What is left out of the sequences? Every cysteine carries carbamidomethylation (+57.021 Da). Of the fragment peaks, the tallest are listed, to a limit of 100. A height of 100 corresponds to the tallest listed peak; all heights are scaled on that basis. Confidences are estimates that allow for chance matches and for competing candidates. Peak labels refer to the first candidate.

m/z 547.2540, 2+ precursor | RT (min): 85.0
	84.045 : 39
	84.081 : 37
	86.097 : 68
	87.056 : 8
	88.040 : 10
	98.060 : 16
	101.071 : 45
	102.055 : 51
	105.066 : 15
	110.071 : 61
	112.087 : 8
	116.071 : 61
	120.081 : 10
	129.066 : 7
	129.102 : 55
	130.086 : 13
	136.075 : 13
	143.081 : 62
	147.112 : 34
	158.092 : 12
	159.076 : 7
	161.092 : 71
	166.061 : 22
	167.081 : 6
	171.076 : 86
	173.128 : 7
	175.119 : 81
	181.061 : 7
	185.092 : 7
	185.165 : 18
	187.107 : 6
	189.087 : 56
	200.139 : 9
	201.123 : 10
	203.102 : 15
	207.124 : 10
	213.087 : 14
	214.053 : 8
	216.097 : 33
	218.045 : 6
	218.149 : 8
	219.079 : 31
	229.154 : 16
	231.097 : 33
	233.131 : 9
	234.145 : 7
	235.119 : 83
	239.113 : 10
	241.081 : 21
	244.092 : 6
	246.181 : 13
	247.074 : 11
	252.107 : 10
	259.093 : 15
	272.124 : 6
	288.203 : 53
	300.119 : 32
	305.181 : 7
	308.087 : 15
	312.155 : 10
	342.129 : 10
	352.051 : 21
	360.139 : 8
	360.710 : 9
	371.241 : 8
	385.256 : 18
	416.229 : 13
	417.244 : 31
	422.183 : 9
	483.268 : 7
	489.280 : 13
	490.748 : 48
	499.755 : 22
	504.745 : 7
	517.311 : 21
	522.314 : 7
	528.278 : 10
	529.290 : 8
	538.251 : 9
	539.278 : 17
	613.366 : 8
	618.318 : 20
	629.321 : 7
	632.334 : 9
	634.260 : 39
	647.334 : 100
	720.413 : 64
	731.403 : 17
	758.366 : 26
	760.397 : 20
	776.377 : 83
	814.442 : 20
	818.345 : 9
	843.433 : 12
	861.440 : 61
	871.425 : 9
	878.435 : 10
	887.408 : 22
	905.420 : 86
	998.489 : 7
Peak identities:
175.119,y1
288.203,y2
417.244,y3
647.334,y5
776.377,y6
905.420,y7
189.087,b2
158.092,y1-17
528.278,y4-18
629.321,y5-18
758.366,y6-18
887.408,y7-18
171.076,b2-18
300.119,b3-18
161.092,a2
538.251,precursor-18^2
342.129,TEE-18 internal
360.139,TEE internal
84.045,immonium E-18
86.097,immonium L/I
102.055,immonium E
112.087,immonium R-17
Peptide: STEETEELR (confident, 99%)
Modifications: none; Chemical formula: C43H72N12O21; Theoretical neutral mass: 1092.4935 Da; Cleavages seen: 6 of 8; From protein: Titin isoform X1 (ttn.2, A0AC58GHF7); Residues whose order the peaks leave open: S1-T2, T5-E6

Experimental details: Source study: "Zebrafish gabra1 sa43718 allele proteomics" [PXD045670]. Organism: Danio rerio. Sample details: material: whole brain homogenate. The sample was digested using trypsin. The experiment used Q Exactive as its mass spectrometer.